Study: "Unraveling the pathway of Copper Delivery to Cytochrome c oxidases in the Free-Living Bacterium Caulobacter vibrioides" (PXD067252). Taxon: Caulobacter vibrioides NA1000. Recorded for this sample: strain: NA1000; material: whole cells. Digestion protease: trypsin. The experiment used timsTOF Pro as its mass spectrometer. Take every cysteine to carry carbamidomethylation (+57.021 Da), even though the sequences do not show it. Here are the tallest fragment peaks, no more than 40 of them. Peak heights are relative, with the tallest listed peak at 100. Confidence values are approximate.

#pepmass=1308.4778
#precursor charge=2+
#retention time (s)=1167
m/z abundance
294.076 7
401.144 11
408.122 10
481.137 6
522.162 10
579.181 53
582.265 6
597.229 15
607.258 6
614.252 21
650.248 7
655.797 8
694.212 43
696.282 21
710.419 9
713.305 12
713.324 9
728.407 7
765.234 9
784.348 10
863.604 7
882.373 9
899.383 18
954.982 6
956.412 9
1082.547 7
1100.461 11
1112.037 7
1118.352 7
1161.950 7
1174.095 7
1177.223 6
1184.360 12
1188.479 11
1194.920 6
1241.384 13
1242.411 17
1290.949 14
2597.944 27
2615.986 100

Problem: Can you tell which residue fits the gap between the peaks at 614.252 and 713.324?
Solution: Difference 99.072, in line with valine (V) (residue mass 99.068).

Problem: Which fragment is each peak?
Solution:
294.08  y2
408.12  y4
522.16  y6
579.18  y7
694.21  y8
765.23  y9
1184.36  y13
1241.38  y14
401.14  b4
614.25  b7
713.32  b8
784.35  b9
899.38  b10
956.41  b11
1100.46  b13
597.23  b7-NH3
696.28  b8-NH3
882.37  b10-NH3

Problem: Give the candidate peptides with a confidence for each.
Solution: NNGDGGVVADGGSSTSGGDCSADGGGGGCD (0.99)

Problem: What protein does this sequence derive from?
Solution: Glycine zipper-like domain-containing protein (CCNA_02963, A0A0H3CDJ8), residues 57 to 86.

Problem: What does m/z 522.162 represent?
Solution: The peak at m/z 522.162 is assigned to y6, which represents the last 6 residues (GGGGCD), charge 1+.

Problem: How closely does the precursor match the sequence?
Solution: Calculation gives m/z 1308.4757, hence an error of +1.6 ppm.